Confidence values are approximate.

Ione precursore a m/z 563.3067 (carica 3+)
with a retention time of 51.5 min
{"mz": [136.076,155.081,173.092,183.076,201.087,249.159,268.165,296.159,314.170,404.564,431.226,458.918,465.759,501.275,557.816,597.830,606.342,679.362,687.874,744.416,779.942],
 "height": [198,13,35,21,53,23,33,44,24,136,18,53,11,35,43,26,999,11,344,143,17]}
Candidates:
- EAIYPLALNWWRR	99%
Mods: none | Theoretical neutral mass: 1686.8994 Da | Precursor mass error: -0.7 ppm | Explained intensity: 90% | Measured neutral mass: 1686.898 Da | Residues the ladder does not order: L8-R13
Matched peaks: 136.076 = imm. Y, 173.092 = a2, 183.076 = b2-18, 201.087 = b2, 296.159 = b3-18, 314.170 = b3, 458.918 = y10^3+, 465.759 = y6^2+, 501.275 = y7^2+, 557.816 = y8^2+, 597.830 = y9-17^2+, 606.342 = y9^2+, 679.362 = y10-17^2+, 687.874 = y10^2+, 744.416 = y11^2+, 779.942 = y12^2+

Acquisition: Recorded for this sample: run type: standard. The fragmentation method was HCD. These are synthetic peptides, not a digest.